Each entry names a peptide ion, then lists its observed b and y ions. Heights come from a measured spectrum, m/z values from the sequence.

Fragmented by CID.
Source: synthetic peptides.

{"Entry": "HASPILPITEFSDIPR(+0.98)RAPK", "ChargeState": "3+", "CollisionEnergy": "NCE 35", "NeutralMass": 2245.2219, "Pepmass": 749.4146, "mass_to_charge": [209.103, 244.166, 296.135, 310.182, 315.203, 358.708, 363.224, 415.250, 419.767, 465.774, 471.304, 506.272, 520.796, 530.295, 594.330, 603.830, 619.356, 628.389, 647.346, 658.852, 704.859, 709.375, 716.409, 725.442, 761.401, 765.917, 809.927, 814.444, 829.493, 838.526, 870.986, 888.470, 927.528, 930.541, 953.553, 966.521, 976.054, 1002.039, 1019.570, 1040.585, 1050.565, 1055.089, 1059.583, 1187.653, 1293.684, 1408.711, 1521.795, 1627.880], "height": [10, 20, 70, 20, 40, 30, 50, 20, 170, 10, 110, 30, 70, 30, 50, 20, 120, 40, 60, 180, 120, 160, 190, 999, 30, 40, 40, 130, 70, 140, 190, 70, 60, 50, 60, 70, 989, 220, 959, 40, 50, 240, 130, 20, 10, 80, 20, 10], "annotation": ["b2", "y2", "b3", "b6++", "y3", "b7++", "y6++", "b8++", "y7++", "b9++", "y4", "b5", "y9++", "b10++", "y10++", "b11++", "b6", "y5", "b12++", "y11++", "b13++", "y12++", "b7", "y6", "b14++", "y13++", "b15++", "y14++", "b8", "y7", "y15++", "b16++", "y16++", "b9", "y8", "b17++", "y17++", "b18++", "y18++", "y9", "b19++", "y19++", "b10", "y10", "b12", "b13", "b14", "y14"]}

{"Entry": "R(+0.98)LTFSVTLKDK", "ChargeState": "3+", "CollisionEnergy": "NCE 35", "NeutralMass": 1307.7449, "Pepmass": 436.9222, "mass_to_charge": [147.113, 186.616, 262.140, 271.176, 302.687, 352.221, 372.224, 390.235, 395.737, 403.724, 469.271, 503.319, 519.795, 576.337, 581.827, 604.366, 606.325, 790.467], "height": [30, 10, 10, 20, 90, 20, 20, 30, 100, 10, 200, 50, 999, 260, 60, 100, 10, 20], "annotation": ["y1", "b3++", "y2", "b2", "y5++", "y6++", "b3", "y3", "y7++", "b7++", "y8++", "y4", "y9++", "y10++", "b10++", "y5", "b5", "y7"]}

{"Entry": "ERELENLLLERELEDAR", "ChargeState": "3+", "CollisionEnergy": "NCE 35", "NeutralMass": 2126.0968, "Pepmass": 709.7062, "mass_to_charge": [246.156, 444.730, 603.310, 657.320, 678.878, 698.383, 732.352, 735.899, 819.446, 856.963, 884.447, 921.484, 941.481, 977.000, 1239.658], "height": [170, 20, 10, 20, 20, 40, 10, 10, 10, 10, 60, 30, 999, 30, 10], "annotation": ["y2", "y7++", "y5", "b5", "y11++", "b11++", "y6", "y12++", "b13++", "y14++", "b7", "y15++", "b15++", "b16++", "b10"]}

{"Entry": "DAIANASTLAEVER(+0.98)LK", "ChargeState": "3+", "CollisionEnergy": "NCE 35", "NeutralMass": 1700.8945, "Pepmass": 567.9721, "mass_to_charge": [187.071, 260.197, 300.155, 371.193, 387.721, 417.282, 423.240, 479.782, 485.235, 530.306, 546.325, 556.273, 609.340, 643.305, 645.393, 666.362, 701.880, 721.860, 744.352, 758.422, 774.436, 778.402, 845.473, 857.436, 928.473, 1057.516], "height": [80, 40, 180, 60, 10, 40, 30, 30, 20, 40, 210, 170, 130, 30, 50, 440, 999, 140, 30, 889, 50, 50, 30, 30, 10, 20], "annotation": ["b2", "y2", "b3", "b4", "y6++", "y3", "y7++", "y8++", "b5", "y9++", "y4", "b6", "y11++", "b7", "y5", "y12++", "y13++", "b14++", "b8", "y14++", "y6", "b15++", "y7", "b9", "b10", "b11"]}